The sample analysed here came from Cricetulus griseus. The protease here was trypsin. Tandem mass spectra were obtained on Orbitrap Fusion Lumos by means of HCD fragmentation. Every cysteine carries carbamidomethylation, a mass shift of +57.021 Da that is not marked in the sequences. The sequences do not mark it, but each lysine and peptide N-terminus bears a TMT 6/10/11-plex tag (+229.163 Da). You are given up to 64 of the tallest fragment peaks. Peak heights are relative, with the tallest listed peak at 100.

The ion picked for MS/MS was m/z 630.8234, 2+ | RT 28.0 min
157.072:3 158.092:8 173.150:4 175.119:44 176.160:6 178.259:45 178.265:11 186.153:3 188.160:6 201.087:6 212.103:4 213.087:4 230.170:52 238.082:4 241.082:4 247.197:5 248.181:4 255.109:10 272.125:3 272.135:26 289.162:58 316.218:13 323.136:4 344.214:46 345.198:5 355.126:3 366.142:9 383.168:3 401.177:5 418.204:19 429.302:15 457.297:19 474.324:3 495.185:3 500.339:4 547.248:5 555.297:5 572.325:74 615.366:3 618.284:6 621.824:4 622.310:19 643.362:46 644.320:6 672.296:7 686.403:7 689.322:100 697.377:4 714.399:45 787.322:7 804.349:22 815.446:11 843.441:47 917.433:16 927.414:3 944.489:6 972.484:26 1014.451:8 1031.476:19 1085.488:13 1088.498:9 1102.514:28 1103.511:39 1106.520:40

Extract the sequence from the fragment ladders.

The precursor at m/z 630.8234 with charge 2+ has a neutral mass of 1259.632 Da.

y ions read from the C-terminal end; the starting point is water plus a proton (19.018):
y1 175.119: +156.101 = R
y2 289.162: +114.043 = N
y3 418.204: +129.042 = E
y4 547.248: +129.044 = E
y5 618.284: +71.036 = A
y6 689.322: +71.038 = A
y7 804.349: +115.027 = D
y8 917.433: +113.084 = L/I
End of the y ladder to MH+: 343.21 = N with the terminal +229.16

We read the b series from the N-terminus, starting from a proton (1.007):
b1 344.214: +343.207 = N with the terminal +229.16
b2 457.297: +113.083 = L/I
b3 572.325: +115.028 = D
b4 643.362: +71.037 = A
b5 714.399: +71.037 = A
b6 843.441: +129.042 = E
b7 972.484: +129.043 = E
MH+ minus water minus the last b ion: 270.14 = a gap (could be N + R, in either order)

The matching sequence is NIDAAEENR, which has a calculated mass of 1259.631 Da. The steps do not tell L from I, so the letters chosen there are not shown by the ladders.

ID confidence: 0.99
Peak labels: 175.119 -> y1+, 289.162 -> y2+, 418.204 -> y3+, 547.248 -> y4+, 618.284 -> y5+, 689.322 -> y6+, 804.349 -> y7+, 917.433 -> y8+, 344.214 -> b1+, 457.297 -> b2+, 572.325 -> b3+, 643.362 -> b4+, 714.399 -> b5+, 843.441 -> b6+, 972.484 -> b7+, 158.092 -> y1-NH3+, 272.135 -> y2-NH3+, 401.177 -> y3-NH3+, 672.296 -> y6-NH3+, 787.322 -> y7-NH3+, 555.297 -> b3-NH3+, 697.377 -> b5-NH3+, 316.218 -> a1+, 429.302 -> a2+, 615.366 -> a4+, 686.403 -> a5+, 815.446 -> a6+, 944.489 -> a7+, 622.310 -> p-NH3++, 201.087 -> int. AE, 272.125 -> int. AAE, 230.170 -> cleaved tag